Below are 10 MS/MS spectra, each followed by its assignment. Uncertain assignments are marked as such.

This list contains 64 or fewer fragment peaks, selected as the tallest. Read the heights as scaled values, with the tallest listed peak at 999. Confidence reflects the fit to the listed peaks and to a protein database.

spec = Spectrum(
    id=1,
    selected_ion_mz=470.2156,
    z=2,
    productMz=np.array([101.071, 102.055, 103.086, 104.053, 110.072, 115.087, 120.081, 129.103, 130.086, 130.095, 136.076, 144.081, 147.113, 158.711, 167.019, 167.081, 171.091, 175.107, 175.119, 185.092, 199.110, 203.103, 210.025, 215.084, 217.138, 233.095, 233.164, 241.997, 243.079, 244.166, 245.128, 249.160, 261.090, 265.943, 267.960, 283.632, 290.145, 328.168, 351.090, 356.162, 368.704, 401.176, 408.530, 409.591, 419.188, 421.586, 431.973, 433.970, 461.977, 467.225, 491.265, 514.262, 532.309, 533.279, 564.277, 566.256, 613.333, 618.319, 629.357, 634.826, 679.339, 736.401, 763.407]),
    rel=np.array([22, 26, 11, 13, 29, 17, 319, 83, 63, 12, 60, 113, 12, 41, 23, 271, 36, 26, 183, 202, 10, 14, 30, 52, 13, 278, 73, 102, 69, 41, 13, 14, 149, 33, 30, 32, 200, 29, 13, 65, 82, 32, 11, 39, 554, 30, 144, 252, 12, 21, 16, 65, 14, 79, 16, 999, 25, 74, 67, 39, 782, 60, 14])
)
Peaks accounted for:
| m/z | ion |
|---|---|
| 102.055 | a1 |
| 104.053 | immonium M |
| 120.081 | immonium F |
| 175.119 | y1 |
| 233.095 | a2 |
| 243.079 | b2-H2O |
| 261.090 | b2 |
| 283.632 | y4 2+ |
| 290.145 | y2 |
| 356.162 | b3-H2O |
| 401.176 | y3-H2O |
| 419.188 | y3 |
| 566.256 | y4 |
| 679.339 | y5 |
ID: EMLFEDR (prob. 0.99)
Theoretical neutral mass: 938.4168 Da
Source protein: Lysine-specific demethylase RSBN1L (RSBN1L, Q6PCB5)
Protein's organism: Homo sapiens
Residues the ladder does not order: E1-M2

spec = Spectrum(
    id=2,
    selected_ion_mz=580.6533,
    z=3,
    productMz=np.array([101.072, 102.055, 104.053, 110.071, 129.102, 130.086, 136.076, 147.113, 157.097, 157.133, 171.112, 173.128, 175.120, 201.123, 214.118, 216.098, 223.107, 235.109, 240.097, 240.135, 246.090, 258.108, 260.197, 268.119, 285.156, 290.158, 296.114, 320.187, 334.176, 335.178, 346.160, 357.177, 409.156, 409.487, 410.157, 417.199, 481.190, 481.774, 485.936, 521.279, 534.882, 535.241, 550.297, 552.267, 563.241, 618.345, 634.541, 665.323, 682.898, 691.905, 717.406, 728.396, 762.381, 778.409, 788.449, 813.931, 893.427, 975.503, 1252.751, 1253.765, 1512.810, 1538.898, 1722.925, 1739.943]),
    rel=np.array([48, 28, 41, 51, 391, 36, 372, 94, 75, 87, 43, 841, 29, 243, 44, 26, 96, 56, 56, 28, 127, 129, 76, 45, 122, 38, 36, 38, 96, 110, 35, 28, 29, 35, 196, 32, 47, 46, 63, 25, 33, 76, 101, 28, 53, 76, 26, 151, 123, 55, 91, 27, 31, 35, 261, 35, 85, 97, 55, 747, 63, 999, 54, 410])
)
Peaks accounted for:
| m/z | ion |
|---|---|
| 110.071 | immonium H |
| 175.120 | y1 |
| 285.156 | b3 |
| 481.774 | b9 2+ |
| 485.936 | y12 3+ |
| 521.279 | b5 |
| 550.297 | y4 |
| 665.323 | y5 |
| 728.396 | y12 2+ |
| 778.409 | y6 |
| 813.931 | y14 2+ |
| 893.427 | y7 |
| 1512.810 | y13 |
| 1739.943 | p |
ID: LNGHVVVKDLDIFDR (prob. 0.90)
Theoretical neutral mass: 1738.9366 Da
Source protein: Malectin (MLEC, Q14165)
Protein's organism: Homo sapiens
Residues the ladder does not order: H4-V5, V6-K8, I12-D14

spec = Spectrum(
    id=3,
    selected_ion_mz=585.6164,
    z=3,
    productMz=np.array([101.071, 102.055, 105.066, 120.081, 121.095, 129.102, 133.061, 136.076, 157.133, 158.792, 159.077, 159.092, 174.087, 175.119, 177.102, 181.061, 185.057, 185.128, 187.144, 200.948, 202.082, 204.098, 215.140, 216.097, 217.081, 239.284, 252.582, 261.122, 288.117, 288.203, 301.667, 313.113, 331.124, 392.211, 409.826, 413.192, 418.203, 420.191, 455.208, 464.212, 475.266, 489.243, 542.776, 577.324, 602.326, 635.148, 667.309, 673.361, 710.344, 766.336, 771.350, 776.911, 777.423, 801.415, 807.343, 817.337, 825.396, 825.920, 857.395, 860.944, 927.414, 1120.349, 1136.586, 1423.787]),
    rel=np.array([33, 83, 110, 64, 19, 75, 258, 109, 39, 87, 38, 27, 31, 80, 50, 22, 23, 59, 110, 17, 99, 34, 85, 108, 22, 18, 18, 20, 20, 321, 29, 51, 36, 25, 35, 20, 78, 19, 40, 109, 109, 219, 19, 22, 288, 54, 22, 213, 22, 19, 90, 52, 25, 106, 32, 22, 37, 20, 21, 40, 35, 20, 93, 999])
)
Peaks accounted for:
| m/z | ion |
|---|---|
| 101.071 | immonium Q |
| 102.055 | immonium E |
| 120.081 | immonium F |
| 175.119 | y1 |
| 177.102 | a2 |
| 301.667 | y5 2+ |
| 392.211 | y7-H2O 2+ |
| 413.192 | b7 2+ |
| 418.203 | y3 |
| 489.243 | y4 |
| 602.326 | y5 |
| 673.361 | y6 |
| 801.415 | y7 |
ID: GFKFDETEQALANER (prob. 0.99)
Theoretical neutral mass: 1753.8271 Da
Source protein: Probable ATP-dependent RNA helicase DDX46 (DDX46, Q7L014)
Protein's organism: Homo sapiens
Residues the ladder does not order: G1-T7, N13-E14

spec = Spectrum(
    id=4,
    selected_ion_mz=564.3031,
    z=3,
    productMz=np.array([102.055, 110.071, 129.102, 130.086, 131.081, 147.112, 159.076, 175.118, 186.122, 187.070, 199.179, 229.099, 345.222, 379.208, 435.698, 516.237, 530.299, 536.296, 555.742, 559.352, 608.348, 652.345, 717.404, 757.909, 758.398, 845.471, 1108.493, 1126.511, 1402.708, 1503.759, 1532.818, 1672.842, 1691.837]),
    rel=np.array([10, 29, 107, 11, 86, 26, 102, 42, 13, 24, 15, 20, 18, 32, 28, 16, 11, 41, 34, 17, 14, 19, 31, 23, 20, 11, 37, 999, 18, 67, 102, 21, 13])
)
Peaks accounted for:
| m/z | ion |
|---|---|
| 102.055 | immonium E |
| 131.081 | a2 |
| 159.076 | b2 |
| 175.118 | y1 |
| 559.352 | y5 |
| 608.348 | y11 2+ |
| 757.909 | y14-H2O 2+ |
| 758.398 | y14-NH3 2+ |
| 845.471 | y8 |
| 1532.818 | y14 |
ID: SASTEKLEQGTSALIR (prob. 0.90)
Theoretical neutral mass: 1689.8897 Da
Source protein: MAP7 domain-containing protein 3 (MAP7D3, Q8IWC1)
Protein's organism: Homo sapiens
Residues the ladder does not order: S1-A2, S3-E5, K6-E8, Q9-T11, S12-I15

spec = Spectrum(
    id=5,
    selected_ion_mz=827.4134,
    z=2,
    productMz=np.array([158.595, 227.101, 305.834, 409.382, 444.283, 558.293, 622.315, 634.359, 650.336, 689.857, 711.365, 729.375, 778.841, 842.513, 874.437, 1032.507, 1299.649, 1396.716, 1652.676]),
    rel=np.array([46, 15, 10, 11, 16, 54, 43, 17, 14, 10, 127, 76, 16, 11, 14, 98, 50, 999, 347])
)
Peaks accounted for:
| m/z | ion |
|---|---|
| 227.101 | EP internal |
| 558.293 | y6 |
| 622.315 | b7 |
| 650.336 | y14 2+ |
| 689.857 | y15-H2O 2+ |
| 874.437 | y9 |
| 1032.507 | y11 |
| 1299.649 | y14 |
| 1396.716 | y15 |
ID: GAEPPGISASTQPASAGR (prob. 0.90)
Theoretical neutral mass: 1652.8118 Da
Source protein: Isoform 2 of Extended synaptotagmin-2 (ESYT2, A0FGR8-2)
Protein's organism: Homo sapiens
Residues the ladder does not order: G1-E3, P5-I7, S8-A9, S10-Q12, P13-R18

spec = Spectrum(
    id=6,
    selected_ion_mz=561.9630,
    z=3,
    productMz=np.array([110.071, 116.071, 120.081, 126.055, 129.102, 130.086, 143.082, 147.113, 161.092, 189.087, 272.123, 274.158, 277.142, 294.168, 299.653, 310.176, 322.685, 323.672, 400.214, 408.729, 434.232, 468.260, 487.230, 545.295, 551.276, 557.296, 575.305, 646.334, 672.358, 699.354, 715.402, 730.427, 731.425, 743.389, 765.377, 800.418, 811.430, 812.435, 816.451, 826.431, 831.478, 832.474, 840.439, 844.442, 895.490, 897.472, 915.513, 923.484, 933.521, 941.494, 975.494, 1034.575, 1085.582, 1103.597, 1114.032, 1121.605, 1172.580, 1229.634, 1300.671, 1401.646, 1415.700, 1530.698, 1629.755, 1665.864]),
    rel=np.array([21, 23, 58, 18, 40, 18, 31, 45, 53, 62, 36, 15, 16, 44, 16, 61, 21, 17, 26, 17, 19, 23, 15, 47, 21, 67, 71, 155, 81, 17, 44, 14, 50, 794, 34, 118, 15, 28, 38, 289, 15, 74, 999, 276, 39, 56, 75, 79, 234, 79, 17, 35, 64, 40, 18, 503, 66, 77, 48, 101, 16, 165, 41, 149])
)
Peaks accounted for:
| m/z | ion |
|---|---|
| 110.071 | immonium H |
| 120.081 | immonium F |
| 468.260 | y4 |
| 699.354 | b6-NH3 |
| 743.389 | y6 |
| 800.418 | y7 |
| 897.472 | y8 |
| 923.484 | b9-H2O |
| 941.494 | b9 |
ID: [Gln->pyro-Glu]-QYVRSVAPGFQHVGR (prob. 0.50); STFIRHNRTHTGEK (prob. 0.15)

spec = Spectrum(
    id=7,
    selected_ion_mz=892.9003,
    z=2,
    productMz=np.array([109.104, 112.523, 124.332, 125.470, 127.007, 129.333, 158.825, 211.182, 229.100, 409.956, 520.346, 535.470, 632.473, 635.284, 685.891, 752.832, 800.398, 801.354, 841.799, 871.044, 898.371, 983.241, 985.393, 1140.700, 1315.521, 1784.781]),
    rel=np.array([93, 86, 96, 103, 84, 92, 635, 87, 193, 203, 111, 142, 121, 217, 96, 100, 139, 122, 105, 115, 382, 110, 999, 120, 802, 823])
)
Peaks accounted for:
| m/z | ion |
|---|---|
| 800.398 | b8 |
| 985.393 | y8 |
ID: MGNGEVVLFSDAEM[Oxidation]NR (prob. 0.60)

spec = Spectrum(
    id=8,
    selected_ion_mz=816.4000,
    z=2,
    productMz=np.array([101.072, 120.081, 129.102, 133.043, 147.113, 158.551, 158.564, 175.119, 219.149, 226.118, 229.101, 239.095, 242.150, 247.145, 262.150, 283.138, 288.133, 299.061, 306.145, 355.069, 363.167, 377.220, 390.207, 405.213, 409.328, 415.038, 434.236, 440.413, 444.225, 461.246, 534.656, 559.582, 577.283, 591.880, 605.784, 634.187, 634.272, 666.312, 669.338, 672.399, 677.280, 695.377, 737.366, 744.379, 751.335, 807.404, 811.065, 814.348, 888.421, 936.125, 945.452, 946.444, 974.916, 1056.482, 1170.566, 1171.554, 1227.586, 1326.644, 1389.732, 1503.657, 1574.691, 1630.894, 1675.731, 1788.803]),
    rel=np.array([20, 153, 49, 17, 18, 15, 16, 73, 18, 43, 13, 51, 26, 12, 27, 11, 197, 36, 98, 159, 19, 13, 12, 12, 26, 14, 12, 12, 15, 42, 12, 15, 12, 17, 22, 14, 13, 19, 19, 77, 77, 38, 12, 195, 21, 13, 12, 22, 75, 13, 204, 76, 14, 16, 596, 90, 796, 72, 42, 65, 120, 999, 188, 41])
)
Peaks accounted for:
| m/z | ion |
|---|---|
| 101.072 | immonium Q |
| 120.081 | immonium F |
| 175.119 | y1 |
| 219.149 | FV-CO internal |
| 226.118 | PQ internal |
| 247.145 | FV internal |
| 262.150 | y2 |
| 283.138 | GPQ internal |
| 288.133 | b3-H2O |
| 306.145 | b3 |
| 377.220 | a4 |
| 390.207 | y3 |
| 405.213 | b4 |
| 444.225 | b5-H2O |
| 461.246 | y4 |
| 605.784 | y12-NH3 2+ |
| 669.338 | b7-H2O |
| 737.366 | y14 2+ |
| 888.421 | b10 |
| 945.452 | y9 |
| 1056.482 | y10-NH3 |
| 1170.566 | y11 |
| 1171.554 | b12 |
| 1227.586 | y12 |
| 1326.644 | y13 |
ID: GTFVGPQGGSPWAQSR (prob. 0.99)
Theoretical neutral mass: 1630.7852 Da
Source protein: Protein FAM83G (FAM83G, A6ND36)
Protein's organism: Homo sapiens
Residues the ladder does not order: G1-T2, P6-Q7, G8-S10, P11-W12

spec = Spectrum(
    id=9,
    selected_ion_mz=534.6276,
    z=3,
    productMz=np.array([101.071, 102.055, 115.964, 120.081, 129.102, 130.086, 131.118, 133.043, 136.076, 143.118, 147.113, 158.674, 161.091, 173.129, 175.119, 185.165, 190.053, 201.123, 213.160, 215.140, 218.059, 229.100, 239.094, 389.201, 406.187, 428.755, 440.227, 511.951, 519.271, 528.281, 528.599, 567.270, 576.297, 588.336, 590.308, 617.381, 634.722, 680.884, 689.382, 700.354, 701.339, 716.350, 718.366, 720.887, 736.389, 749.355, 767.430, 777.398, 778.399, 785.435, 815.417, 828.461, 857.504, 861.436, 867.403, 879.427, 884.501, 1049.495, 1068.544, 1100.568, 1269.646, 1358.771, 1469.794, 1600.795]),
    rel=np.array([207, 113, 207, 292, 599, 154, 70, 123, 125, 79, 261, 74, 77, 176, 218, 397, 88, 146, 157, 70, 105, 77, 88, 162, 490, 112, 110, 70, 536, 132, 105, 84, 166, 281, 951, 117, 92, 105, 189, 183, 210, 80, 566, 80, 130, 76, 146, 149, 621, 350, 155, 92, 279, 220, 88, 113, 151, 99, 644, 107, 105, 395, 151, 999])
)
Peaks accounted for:
| m/z | ion |
|---|---|
| 101.071 | immonium Q |
| 102.055 | immonium E |
| 133.043 | immonium C(cam) |
| 175.119 | y1 |
| 185.165 | a2 |
| 213.160 | b2 |
| 406.187 | y3 |
| 519.271 | y4 |
| 590.308 | y5 |
| 701.339 | y6-NH3 |
| 718.366 | y6 |
| 767.430 | b7-H2O |
| 785.435 | b7 |
| 884.501 | b8 |
ID: VIEKDISVQAIAC[Carbamidomethyl]R (prob. 0.99)
Theoretical neutral mass: 1600.8607 Da
Source protein: C2 domain-containing protein 2 (C2CD2, Q9Y426)
Protein's organism: Homo sapiens
Residues the ladder does not order: V1-I2, E3-S7, A12-C13

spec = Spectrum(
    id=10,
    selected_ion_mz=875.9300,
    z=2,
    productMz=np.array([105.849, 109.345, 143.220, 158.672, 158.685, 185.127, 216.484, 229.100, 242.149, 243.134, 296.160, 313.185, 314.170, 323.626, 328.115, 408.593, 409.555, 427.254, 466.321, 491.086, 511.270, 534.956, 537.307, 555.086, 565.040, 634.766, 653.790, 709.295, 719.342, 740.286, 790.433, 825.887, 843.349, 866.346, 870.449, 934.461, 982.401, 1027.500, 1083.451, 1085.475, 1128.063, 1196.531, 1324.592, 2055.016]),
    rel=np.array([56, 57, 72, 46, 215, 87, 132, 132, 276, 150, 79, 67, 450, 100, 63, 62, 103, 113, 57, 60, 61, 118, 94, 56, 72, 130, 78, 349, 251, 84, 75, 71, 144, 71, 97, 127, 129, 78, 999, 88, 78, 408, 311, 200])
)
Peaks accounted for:
| m/z | ion |
|---|---|
| 243.134 | b2 |
| 296.160 | b3-H2O |
| 314.170 | b3 |
| 427.254 | b4 |
| 653.790 | y10-H2O 2+ |
| 719.342 | y11 2+ |
| 1324.592 | y10 |
ID: ELALMEQEMMERLK (prob. 0.60)

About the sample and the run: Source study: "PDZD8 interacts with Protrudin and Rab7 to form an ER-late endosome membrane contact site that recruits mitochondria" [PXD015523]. Origin (species): Homo sapiens. DSP-crosslinked HCT116 lysates; antibody pull-down on protein G magnetic beads, on-column trypsin digestion, C18 StageTips; 50 cm PepMap column, 140 min gradient, Q Exactive Plus, data-dependent top-10 HCD; MaxQuant/Andromeda peak lists. Digest: trypsin. Instrument for these spectra: Q Exactive Plus. Fragments with a clear isotope pattern were recalculated as singly charged ions.